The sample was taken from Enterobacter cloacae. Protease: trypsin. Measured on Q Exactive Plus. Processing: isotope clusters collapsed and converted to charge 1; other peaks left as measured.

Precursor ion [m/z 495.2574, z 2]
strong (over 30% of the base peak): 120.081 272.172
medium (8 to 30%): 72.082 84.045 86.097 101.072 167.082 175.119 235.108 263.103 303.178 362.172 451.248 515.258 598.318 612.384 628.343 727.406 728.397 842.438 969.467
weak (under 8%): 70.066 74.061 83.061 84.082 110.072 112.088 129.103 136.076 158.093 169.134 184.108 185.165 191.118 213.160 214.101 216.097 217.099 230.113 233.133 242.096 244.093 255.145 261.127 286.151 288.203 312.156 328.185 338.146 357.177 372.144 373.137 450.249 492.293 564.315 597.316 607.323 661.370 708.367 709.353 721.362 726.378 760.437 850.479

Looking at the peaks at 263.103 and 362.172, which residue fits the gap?
A gap of 99.069 fits valine (V), residue mass 99.068.

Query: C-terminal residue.
That is arginine (R).

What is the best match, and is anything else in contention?
  FDVLQDPR | 99%

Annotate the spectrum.
y1: 175.119
y2: 272.172
y4: 515.258
y5: 628.343
y6: 727.406
y7: 842.438
b2: 263.103
b3: 362.172
y1-NH3: 158.093
y2-NH3: 255.145
a2: 235.108
int(VL-CO): 185.165
int(VL): 213.160
int(QD-CO): 216.097
int(QD): 244.093
int(DVL): 328.185
int(LQD): 357.177
immonium P: 70.066
immonium V: 72.082
immonium Q-NH3: 84.045
immonium L/I: 86.097
immonium Q: 101.072
immonium R-NH3: 112.088
immonium F: 120.081